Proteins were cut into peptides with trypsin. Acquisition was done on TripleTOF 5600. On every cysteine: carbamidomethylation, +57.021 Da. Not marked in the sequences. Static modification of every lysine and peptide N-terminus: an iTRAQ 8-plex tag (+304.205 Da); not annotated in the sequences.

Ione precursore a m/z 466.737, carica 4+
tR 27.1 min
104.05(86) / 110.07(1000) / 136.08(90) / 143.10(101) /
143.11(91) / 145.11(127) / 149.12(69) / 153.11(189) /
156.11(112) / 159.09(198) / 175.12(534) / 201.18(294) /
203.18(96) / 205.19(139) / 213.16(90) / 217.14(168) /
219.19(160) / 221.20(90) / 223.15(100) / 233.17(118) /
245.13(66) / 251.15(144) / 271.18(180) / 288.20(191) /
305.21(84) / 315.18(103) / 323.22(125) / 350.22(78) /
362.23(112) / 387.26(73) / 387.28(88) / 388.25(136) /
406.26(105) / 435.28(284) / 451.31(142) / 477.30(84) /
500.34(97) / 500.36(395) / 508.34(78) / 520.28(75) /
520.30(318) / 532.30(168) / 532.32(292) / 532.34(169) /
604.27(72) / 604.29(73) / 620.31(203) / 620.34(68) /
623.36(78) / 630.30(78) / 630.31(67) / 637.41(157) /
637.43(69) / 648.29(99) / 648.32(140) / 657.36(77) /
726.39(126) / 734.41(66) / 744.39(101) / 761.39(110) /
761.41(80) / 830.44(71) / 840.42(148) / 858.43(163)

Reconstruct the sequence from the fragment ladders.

For precursor m/z 466.737 and charge 4+: neutral mass 1862.919 Da.

Series: y; read from: C-terminus; start: water plus a proton (19.018):
y1 175.12: +156.10 = R
y2 288.20: +113.08 = L/I
y3 435.28: +147.08 = F
y4 532.32: +97.04 = P
Mass difference, last y ion to MH+: 1331.61 = a gap, left open

Starting from a proton (1.007), the b series reads from the N-terminus:
b1 406.26: +405.25 = T with the terminal +304.21
b2 520.30: +114.04 = N
b3 657.36: +137.06 = H
b4 744.39: +87.03 = S
b5 858.43: +114.04 = N

Given the precursor mass, the b ion at 858.43 and the y ion at 532.32 break bonds that are 474.18 apart: a gap, left open

These steps get as far as TNHSN[474.18]PFLR, leaving the gaps open. I and L are not distinguished.

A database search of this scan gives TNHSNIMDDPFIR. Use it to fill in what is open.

- IMDD: calculated 474.178, observed 474.18
Calculated mass 1862.925 Da; observed 1862.919 Da.

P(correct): 0.99
Explained peaks:
104.05 → immonium M
110.07 → immonium H
175.12 → y(1)
271.18 → y(2)-NH3
288.20 → y(2)
305.21 → intact tag
406.26 → b(1)
435.28 → y(3)
520.30 → b(2)
532.32 → y(4)
604.29 → y(10)^2+
630.31 → y(5)-NH3
657.36 → b(3)
726.39 → b(4)-H2O
744.39 → b(4)
830.44 → a(5)
840.42 → b(5)-H2O
858.43 → b(5)